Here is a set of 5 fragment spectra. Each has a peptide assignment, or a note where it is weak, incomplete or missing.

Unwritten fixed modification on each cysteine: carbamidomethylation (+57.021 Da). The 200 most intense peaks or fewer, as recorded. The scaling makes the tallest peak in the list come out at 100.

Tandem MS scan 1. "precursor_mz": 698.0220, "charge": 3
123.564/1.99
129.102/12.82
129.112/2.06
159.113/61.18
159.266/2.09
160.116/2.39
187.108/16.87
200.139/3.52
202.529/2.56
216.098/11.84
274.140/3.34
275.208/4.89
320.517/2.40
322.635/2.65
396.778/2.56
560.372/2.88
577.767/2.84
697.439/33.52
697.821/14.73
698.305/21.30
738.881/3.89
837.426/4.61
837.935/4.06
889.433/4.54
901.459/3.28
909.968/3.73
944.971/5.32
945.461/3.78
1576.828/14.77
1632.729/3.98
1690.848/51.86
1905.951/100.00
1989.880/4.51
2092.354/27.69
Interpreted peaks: 129.102 -> y1-H2O, 159.113 -> a2, 160.116 -> a2 M+1, 187.108 -> b2, 200.139 -> internal AK, 216.098 -> internal SQ, 274.140 -> b3, 275.208 -> y2, 560.372 -> y5, 837.426 -> y15-NH3 2+, 837.935 -> y15-NH3 2+ M+1, 901.459 -> y16-NH3 2+, 909.968 -> y16 2+, 944.971 -> y17-NH3 2+, 1576.828 -> y14, 1690.848 -> y15, 1905.951 -> y17
Peptide: SVSQNTTEN[Deamidated]GRDIETIAKK
Assignment confidence: 60%
Alternatives: SVSQN[Deamidated]TTENGRDIETIAKK [10%]
Positional isomers that this scan does not fully resolve.

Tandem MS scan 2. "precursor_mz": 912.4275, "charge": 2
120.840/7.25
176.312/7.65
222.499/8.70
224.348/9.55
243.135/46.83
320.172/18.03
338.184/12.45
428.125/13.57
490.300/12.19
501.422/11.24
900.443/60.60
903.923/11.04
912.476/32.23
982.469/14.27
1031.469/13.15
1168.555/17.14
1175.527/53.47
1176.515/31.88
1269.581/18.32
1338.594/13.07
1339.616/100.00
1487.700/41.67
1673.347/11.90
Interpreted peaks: 243.135 -> b2, 900.443 -> y7, 1031.469 -> y8, 1175.527 -> y10, 1338.594 -> y11
Peptide: IEIEYGSMPESHFQR at M+1
Assignment confidence: 90%
Alternatives: -
Modifications: none

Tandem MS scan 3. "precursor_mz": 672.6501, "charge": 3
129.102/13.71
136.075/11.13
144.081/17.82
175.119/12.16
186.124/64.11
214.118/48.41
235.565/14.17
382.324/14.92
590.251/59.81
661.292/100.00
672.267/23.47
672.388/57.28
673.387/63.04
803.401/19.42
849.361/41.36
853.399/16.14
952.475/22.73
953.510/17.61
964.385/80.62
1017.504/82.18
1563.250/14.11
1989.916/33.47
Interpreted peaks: 175.119 -> y1, 590.251 -> y5, 661.292 -> y6, 849.361 -> y8, 952.475 -> b8, 964.385 -> y9
Peptide: KHVLVMDEVDGMAGNEDR at M+1
Assignment confidence: 90%
Alternatives: -
Modifications: none

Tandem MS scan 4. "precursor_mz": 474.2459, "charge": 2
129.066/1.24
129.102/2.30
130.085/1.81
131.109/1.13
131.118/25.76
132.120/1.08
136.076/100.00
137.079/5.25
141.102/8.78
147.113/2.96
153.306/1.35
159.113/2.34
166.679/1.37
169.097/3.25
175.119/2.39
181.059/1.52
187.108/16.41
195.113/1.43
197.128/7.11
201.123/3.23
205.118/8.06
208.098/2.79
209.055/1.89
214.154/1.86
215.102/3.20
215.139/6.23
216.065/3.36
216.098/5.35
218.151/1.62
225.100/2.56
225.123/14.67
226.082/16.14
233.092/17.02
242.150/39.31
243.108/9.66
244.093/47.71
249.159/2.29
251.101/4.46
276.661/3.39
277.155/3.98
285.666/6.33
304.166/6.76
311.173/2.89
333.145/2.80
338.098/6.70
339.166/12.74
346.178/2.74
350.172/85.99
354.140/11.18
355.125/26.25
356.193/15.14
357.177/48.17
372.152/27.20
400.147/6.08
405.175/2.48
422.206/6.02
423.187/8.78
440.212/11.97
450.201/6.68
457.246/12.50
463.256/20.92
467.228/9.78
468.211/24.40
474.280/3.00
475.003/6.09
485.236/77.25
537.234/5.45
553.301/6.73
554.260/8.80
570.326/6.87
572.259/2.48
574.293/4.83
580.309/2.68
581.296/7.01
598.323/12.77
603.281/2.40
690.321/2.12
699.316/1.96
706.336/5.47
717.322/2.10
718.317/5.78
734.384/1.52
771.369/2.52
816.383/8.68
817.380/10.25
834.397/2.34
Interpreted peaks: 136.076 -> imm. Y, 137.079 -> imm. Y M+1, 169.097 -> y2-H2O, 187.108 -> y2, 214.154 -> a2, 216.098 -> internal NE-CO, 225.123 -> b2-NH3, 226.082 -> internal NE-H2O, 233.092 -> internal YS[Dehydrated], 242.150 -> b2, 243.108 -> internal QN, 244.093 -> internal NE, 249.159 -> internal IY-CO, 277.155 -> internal IY, 339.166 -> b3-NH3, 346.178 -> internal IYS[Dehydrated], 350.172 -> y3, 354.140 -> internal QNE-H2O, 356.193 -> b3, 357.177 -> internal NEI, 372.152 -> internal QNE, 463.256 -> y4, 467.228 -> b4-H2O, 468.211 -> b4-NH3, 485.236 -> b4, 570.326 -> a5, 574.293 -> y5-H2O, 580.309 -> b5-H2O, 581.296 -> b5-NH3, 598.323 -> b5, 706.336 -> y6, 816.383 -> y7-H2O, 817.380 -> y7-NH3, 834.397 -> y7
Peptide: IQNEIYS[Dehydrated]V
Assignment confidence: 85%
Alternatives: -
Modifications: dehydration on S7
Taxon: Trichoplusia ni

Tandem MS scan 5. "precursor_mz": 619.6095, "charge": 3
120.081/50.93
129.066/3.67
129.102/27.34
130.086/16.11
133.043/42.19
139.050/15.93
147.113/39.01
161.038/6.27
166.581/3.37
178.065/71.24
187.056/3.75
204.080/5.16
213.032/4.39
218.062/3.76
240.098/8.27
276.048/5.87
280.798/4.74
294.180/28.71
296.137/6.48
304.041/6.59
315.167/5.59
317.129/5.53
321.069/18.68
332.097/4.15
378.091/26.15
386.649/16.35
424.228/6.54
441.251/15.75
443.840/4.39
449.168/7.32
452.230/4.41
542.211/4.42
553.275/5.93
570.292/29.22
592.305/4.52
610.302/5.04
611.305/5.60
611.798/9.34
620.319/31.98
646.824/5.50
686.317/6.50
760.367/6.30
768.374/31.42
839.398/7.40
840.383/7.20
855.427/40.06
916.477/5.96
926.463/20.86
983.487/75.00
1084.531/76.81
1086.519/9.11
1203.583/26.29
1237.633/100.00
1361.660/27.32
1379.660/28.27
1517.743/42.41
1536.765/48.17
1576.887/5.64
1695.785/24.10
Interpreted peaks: 120.081 -> imm. F, 129.066 -> internal GA, 129.102 -> y1-H2O, 130.086 -> y1-NH3, 133.043 -> a1, 147.113 -> y1, 294.180 -> y2, 296.137 -> internal SAH, 315.167 -> internal GVSA, 317.129 -> internal CGV, 321.069 -> b2, 378.091 -> b3, 386.649 -> b7 2+, 424.228 -> y3-NH3, 441.251 -> y3, 570.292 -> y4, 611.305 -> y11 2+, 646.824 -> y12 2+, 768.374 -> y15 2+, 839.398 -> y16-H2O 2+, 855.427 -> y7, 926.463 -> y8, 983.487 -> y9, 1084.531 -> y10, 1203.583 -> y11-H2O, 1361.660 -> y13-H2O, 1379.660 -> y13, 1517.743 -> y15-H2O, 1695.785 -> y16
Peptide: CCGVSAHTGAGLDEFFK at M+1
Assignment confidence: 99%
Alternatives: -
Modifications: only the fixed ones

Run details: Organisms in this study: Spodoptera frugiperda and Trichoplusia ni. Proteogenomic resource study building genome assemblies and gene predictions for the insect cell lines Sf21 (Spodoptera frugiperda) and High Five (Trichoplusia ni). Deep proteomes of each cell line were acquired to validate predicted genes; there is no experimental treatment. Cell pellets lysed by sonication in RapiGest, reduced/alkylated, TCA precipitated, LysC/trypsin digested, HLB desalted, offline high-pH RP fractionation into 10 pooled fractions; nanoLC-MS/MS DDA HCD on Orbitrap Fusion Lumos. Protease used: trypsin. Processing: isotope clusters collapsed and converted to charge 1; other peaks left as measured.